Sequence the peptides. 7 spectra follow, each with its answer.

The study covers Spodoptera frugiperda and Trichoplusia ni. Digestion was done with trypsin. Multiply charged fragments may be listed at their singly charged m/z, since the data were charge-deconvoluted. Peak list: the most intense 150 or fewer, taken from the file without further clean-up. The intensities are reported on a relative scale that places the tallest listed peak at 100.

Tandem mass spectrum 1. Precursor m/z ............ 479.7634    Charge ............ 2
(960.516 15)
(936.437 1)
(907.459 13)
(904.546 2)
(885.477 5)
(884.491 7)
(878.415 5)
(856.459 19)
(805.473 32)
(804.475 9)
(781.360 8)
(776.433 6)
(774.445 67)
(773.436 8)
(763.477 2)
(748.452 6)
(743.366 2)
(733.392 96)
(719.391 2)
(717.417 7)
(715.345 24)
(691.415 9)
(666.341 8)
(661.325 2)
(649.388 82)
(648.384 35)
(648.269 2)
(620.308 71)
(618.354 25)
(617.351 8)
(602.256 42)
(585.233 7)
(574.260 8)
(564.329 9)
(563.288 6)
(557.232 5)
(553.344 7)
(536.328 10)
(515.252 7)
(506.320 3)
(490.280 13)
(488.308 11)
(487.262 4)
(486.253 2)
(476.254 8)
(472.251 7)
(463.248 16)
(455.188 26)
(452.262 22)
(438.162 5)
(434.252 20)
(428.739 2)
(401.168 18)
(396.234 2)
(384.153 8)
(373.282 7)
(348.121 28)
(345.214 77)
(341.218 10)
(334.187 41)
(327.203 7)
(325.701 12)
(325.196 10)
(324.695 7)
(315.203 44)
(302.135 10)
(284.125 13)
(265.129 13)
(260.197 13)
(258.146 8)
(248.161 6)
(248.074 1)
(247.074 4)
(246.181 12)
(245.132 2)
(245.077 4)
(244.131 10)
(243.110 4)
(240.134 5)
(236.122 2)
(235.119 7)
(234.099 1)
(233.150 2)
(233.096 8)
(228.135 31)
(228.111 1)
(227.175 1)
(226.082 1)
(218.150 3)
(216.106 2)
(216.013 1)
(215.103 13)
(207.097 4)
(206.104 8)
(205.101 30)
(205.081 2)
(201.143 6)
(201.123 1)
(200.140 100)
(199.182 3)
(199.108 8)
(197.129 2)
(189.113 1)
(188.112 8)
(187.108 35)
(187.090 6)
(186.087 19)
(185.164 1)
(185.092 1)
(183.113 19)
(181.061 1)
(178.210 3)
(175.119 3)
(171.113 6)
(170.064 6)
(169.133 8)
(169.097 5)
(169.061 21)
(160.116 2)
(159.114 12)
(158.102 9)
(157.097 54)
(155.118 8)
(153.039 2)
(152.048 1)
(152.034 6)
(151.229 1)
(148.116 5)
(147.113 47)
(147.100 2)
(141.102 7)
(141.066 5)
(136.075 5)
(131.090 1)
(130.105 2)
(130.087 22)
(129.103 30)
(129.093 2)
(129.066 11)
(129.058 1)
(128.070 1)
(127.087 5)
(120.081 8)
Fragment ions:
ion	m/z
y1	147.113
y2	260.197
y3	373.282
y4	488.308
y5	617.351
y7	773.436
b2	186.087
b3	243.110
y1-H2O	129.103
y1-NH3	130.087
b2-NH3	169.061
b3-NH3	226.082
y1-H2O isotope	130.105
y1-NH3 isotope	131.090
y1 isotope	148.116
b2-NH3 isotope	170.064
b2 isotope	187.090
Top hit: GQGVEDILK
Certainty: fairly high
Modified residues: none
Residues the ladder does not order: G1-Q2

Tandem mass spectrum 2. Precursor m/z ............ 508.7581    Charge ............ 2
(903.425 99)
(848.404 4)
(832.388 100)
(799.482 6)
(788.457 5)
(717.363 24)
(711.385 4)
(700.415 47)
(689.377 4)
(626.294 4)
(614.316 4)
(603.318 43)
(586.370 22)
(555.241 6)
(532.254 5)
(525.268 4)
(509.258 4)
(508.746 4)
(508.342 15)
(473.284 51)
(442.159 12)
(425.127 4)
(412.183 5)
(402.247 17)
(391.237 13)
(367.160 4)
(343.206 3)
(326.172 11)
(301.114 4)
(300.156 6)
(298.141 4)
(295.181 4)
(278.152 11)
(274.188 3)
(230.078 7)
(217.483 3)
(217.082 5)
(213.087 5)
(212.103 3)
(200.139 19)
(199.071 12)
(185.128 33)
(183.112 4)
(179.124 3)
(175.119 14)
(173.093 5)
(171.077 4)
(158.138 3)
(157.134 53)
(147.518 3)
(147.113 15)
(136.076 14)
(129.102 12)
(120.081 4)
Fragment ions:
ion	m/z
y1	147.113
y2	278.152
y3	391.237
y5	603.318
y6	717.363
y7	832.388
y8	903.425
b2	185.128
b3	300.156
y1-H2O	129.102
a2	157.134
internal NP	212.103
internal PD	213.087
internal DN	230.078
internal ADN	301.114
internal PDL	326.172
internal DNPD	442.159
a2 isotope	158.138
Top hit: LADNPDLMK
Certainty: high
Modified residues: none
Residues the ladder does not order: P5-D6

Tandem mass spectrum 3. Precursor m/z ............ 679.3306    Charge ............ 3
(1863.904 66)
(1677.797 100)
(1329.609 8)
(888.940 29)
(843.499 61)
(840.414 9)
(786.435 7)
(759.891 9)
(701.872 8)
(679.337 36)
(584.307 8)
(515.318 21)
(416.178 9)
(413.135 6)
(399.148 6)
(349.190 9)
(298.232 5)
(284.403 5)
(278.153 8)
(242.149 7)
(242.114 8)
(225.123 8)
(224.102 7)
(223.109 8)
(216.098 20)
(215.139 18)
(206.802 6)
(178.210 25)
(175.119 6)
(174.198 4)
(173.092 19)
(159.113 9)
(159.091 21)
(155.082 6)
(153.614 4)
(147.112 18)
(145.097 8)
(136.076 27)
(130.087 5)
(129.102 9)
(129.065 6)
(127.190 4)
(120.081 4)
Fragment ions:
ion	m/z
y1	147.112
y2	278.153
y3	349.190
y12²⁺	701.872
y14	1677.797
y15²⁺	888.940
y16	1863.904
b2	173.092
y1-H2O	129.102
y1-NH3	130.087
b2-H2O	155.082
b3-H2O	242.114
a2	145.097
internal QL	242.149
Top hit: ATSVC[+57.0215]DVQLREDLAEAMK
Certainty: fairly high
Modified residues: carbamidomethylation on C5
Residues the ladder does not order: A1-T2, C5-D6, V7-E15

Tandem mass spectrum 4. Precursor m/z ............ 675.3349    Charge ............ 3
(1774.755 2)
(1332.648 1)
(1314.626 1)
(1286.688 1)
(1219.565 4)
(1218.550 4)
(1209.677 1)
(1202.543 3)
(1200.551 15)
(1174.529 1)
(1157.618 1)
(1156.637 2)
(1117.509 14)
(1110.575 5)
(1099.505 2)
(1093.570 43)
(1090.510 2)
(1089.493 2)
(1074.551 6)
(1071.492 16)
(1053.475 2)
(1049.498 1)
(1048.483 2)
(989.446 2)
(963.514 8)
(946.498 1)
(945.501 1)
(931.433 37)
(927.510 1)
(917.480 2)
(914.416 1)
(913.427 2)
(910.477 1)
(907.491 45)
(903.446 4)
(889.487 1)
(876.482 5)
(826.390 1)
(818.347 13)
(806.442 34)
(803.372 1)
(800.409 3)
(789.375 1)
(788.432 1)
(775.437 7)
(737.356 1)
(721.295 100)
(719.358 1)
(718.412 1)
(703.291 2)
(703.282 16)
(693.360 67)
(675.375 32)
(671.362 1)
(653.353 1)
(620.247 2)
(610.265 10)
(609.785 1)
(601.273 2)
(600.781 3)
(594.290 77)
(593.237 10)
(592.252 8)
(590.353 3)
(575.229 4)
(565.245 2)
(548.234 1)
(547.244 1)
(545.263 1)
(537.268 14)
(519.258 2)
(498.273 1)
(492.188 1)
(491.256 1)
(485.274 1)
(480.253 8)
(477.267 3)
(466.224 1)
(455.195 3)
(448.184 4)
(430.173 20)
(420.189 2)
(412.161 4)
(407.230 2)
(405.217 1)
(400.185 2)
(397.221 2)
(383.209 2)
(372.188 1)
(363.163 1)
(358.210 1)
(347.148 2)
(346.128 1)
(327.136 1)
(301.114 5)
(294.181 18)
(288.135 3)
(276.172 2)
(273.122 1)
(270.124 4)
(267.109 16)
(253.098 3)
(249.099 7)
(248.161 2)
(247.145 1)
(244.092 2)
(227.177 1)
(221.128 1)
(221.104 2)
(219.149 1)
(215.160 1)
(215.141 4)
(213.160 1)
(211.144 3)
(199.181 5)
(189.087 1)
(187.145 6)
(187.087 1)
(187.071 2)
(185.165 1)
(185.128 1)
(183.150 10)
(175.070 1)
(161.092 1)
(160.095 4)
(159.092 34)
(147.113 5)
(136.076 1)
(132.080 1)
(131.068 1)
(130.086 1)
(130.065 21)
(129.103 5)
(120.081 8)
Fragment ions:
ion	m/z
y1	147.113
y2	294.181
y5	537.268
y6	594.290
y7	693.360
y8	806.442
y9	907.491
y10	1093.570
b2	267.109
b3	430.173
b4	593.237
b5	721.295
b6	818.347
b7	931.433
b7²⁺	466.224
b8	1117.509
b9	1218.550
b9²⁺	609.785
y1-H2O	129.103
y1-NH3	130.086
y2-H2O	276.172
y3-H2O	405.217
y5-H2O	519.258
y8-H2O	788.432
y9-H2O	889.487
y12-NH3	1286.688
b2-H2O	249.099
b3-H2O	412.161
b4-H2O	575.229
b5-H2O	703.282
b7-H2O	913.427
b8-H2O	1099.505
b9-H2O	1200.551
b9-H2O²⁺	600.781
b9-NH3²⁺	601.273
b10-NH3	1314.626
a4	565.245
internal PL-CO	183.150
internal LV-CO	185.165
internal GE	187.071
internal TL-CO	187.145
internal PL	211.144
internal LV	213.160
internal TL	215.141
internal GGE	244.092
internal WT-H2O	270.124
internal WT	288.135
internal GGGE	301.114
internal YY	327.136
internal YYQ	455.195
internal PLWT	498.273
internal HYYQ	592.252
imm F	120.081
imm Y	136.076
imm W	159.092
imm W isotope	160.095
Top hit: EHYYQPLWTLVGGGEFK
Certainty: high
Modified residues: none
Residues the ladder does not order: E1-H2, G13-E15

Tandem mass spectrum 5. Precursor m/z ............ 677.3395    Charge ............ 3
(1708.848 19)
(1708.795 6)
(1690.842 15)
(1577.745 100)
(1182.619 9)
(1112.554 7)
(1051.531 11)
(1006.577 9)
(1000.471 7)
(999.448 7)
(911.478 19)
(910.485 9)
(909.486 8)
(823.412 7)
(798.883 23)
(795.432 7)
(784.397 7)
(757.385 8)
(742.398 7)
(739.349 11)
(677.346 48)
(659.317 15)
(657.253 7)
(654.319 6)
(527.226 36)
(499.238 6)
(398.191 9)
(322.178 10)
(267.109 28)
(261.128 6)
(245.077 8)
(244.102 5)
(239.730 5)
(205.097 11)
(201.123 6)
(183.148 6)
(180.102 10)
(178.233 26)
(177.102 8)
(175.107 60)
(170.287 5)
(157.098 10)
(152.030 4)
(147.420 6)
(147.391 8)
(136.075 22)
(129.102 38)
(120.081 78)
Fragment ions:
ion	m/z
y2	175.107
y3	322.178
b2	261.128
b3	398.191
b4	527.226
b8	999.448
b9	1112.554
b15	1708.848
y2-H2O	157.098
b14-H2O	1577.745
b15-H2O	1690.842
a4	499.238
precursor³⁺	677.346
internal FG-CO	177.102
internal FG	205.097
internal HE	267.109
imm F	120.081
Top hit: IM[+15.9949]HEPFLDLHSTGTLFGV
Certainty: fairly high
Modified residues: oxidation on M2
Residues the ladder does not order: I1-M2, P5-D8, H10-L15, G17-V18

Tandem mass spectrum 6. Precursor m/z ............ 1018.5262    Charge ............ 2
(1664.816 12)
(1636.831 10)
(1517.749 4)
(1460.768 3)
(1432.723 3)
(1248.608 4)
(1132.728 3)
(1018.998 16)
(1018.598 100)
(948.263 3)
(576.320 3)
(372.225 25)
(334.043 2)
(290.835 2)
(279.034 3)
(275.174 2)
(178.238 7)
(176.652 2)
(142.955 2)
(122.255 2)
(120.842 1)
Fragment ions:
ion	m/z
y3	275.174
y4	372.225
y6	576.320
b11	1248.608
b13	1460.768
b14	1517.749
b15	1664.816
a15	1636.831
Top hit: ALEDYRIDNGTIVGFPGAK
Certainty: fairly high
Modified residues: none
Residues the ladder does not order: A1-T11, I12-V13, G17-K19

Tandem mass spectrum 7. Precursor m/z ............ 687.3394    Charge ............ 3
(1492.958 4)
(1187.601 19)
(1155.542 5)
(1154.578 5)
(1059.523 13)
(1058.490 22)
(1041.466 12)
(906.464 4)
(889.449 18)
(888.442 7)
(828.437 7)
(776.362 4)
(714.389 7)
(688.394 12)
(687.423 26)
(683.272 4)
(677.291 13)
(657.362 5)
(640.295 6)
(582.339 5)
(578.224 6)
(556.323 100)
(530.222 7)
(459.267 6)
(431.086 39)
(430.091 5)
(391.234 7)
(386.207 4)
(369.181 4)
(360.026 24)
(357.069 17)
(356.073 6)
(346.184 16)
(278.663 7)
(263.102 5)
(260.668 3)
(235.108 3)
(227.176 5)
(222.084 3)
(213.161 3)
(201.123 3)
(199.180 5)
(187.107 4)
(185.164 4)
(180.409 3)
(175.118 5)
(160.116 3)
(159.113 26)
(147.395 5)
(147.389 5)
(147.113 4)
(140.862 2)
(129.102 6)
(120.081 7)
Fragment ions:
ion	m/z
y1	175.118
y3	346.184
y4	459.267
y5	556.323
y5²⁺	278.663
y6	657.362
y7	714.389
y8	828.437
y10	1058.490
b2	263.102
b5	578.224
b6	677.291
b7	776.362
b8	889.449
y10-NH3	1041.466
a2	235.108
internal VL-CO	185.164
internal LI-CO	199.180
internal VL	213.161
internal LI	227.176
imm F	120.081
Top hit: FDSNNVVLIDDNGTPLGNR
Certainty: high
Modified residues: none
Residues the ladder does not order: F1-D2, S3-N5, G17-N18